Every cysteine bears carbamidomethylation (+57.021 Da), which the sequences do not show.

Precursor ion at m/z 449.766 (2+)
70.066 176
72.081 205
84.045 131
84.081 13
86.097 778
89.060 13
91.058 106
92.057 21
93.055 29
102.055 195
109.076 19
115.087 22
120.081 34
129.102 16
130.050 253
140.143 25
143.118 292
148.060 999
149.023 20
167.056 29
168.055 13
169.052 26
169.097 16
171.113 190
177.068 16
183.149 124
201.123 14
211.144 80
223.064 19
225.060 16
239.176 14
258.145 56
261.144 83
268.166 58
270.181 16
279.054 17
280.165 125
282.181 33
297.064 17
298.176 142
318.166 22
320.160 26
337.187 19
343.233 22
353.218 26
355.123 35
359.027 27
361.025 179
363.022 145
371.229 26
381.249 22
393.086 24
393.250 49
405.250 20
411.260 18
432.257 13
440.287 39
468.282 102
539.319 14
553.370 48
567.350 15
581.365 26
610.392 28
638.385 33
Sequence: VAPLSLGLE
Reliability: 0.99
Modified residues: none; Chemical formula: C41H71N9O13; Calculated monoisotopic mass: 897.5171 Da; Explained intensity: 80%; Bonds covered: 7 of 8; Measured neutral mass: 897.517 Da; Residues whose order the peaks leave open: V1-A2
Fragment annotation:
- 70.066: immonium P
- 72.081: immonium V
- 84.045: immonium E-H2O
- 86.097: immonium L/I
- 102.055: immonium E
- 130.050: y1-H2O
- 143.118: a2
- 148.060: y1
- 169.097: int(AP)
- 171.113: b2
- 183.149: int(PL-CO)
- 201.123: int(LS)
- 211.144: int(PL)
- 258.145: int(SLG)
- 261.144: y2
- 268.166: b3
- 280.165: int(PLS-H2O)
- 282.181: int(APL)
- 298.176: int(PLS)
- 318.166: y3
- 371.229: int(LSLG)
- 381.249: b4
- 411.260: int(PLSL)
- 440.287: a5
- 468.282: b5
- 553.370: a6
- 581.365: b6
- 610.392: a7
- 638.385: b7

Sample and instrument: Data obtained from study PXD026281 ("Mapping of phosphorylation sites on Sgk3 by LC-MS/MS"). Source organism: Homo sapiens. The study maps phosphorylation sites on recombinant human Sgk3 kinase purified from two expression hosts, insect Sf9 cells and human HEK 293T cells, to check stimulation loop, turn motif and hydrophobic motif phosphorylation. Each purified protein was digested with GluC and analysed by LC-MS/MS. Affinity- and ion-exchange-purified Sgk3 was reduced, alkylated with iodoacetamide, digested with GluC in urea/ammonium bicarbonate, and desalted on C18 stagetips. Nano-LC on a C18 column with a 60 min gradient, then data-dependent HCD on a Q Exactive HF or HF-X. The protease used was Glu-C. Fragments with a clear isotope pattern were recalculated as singly charged ions.